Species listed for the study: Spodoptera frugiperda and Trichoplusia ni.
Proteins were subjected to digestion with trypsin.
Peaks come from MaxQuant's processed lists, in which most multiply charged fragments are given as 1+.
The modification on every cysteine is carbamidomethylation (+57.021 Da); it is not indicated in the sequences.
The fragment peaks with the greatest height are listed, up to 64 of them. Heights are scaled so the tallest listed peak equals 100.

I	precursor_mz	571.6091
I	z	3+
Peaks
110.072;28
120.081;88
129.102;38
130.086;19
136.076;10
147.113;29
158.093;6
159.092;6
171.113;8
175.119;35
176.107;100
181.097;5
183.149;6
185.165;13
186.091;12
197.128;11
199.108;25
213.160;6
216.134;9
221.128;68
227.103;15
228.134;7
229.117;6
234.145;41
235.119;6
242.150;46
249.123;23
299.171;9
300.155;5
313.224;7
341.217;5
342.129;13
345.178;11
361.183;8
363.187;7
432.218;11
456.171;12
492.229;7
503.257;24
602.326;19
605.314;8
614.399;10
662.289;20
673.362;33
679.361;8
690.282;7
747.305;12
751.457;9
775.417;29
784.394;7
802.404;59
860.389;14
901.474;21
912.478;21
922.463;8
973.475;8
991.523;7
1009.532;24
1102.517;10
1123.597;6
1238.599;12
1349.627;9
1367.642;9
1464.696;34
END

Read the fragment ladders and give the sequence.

The precursor m/z of 571.6091 at charge 3+ translates to a neutral mass of 1711.805 Da.

y series, read from the C-terminus, starting from water plus a proton (19.018):
y1 147.113: +128.095 = K
y2 234.145: +87.032 = S
y3 363.187: +129.042 = E
y4 492.229: +129.042 = E
y5 605.314: +113.085 = L/I
y7 775.417: +170.103 = a mass that would fit A + V, or G + L/I
y8 912.478: +137.061 = H
y9 1009.532: +97.054 = P
y11 1238.599: +229.067 = a mass that would fit D + N
y12 1367.642: +129.043 = E
y13 1464.696: +97.054 = P
Remainder from the last y ion to MH+: 248.12 = a mass that would fit F + T

What the steps support is (248.12 Da)PE(229.067 Da)PH(170.103 Da)LEESK; they leave the rest open. Each L may be isoleucine.

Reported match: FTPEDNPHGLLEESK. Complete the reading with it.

248.12 = FT (calculated 248.116)
229.067 = DN (calculated 229.070)
170.103 = GL (calculated 170.106)
Total: 1711.805 Da calculated, 1711.805 Da from the precursor.

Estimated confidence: 99%
Interpreted peaks: imm(H) 110.072, imm(F) 120.081, y1-H2O 129.102, y1-NH3 130.086, y1 147.113, GL internal 171.113, TP-H2O internal 181.097, TP internal 199.108, y2-H2O 216.134, a2 221.128, PE internal 227.103, y2 234.145, PH internal 235.119, b2 249.123, PED internal 342.129, y3-H2O 345.178, y3 363.187, PEDN internal 456.171, y4 492.229, y5 605.314, PEDNPH internal 690.282, y7 775.417, y8 912.478, y9-H2O 991.523, y9 1009.532, y11 1238.599, y12-H2O 1349.627, y12 1367.642, y13 1464.696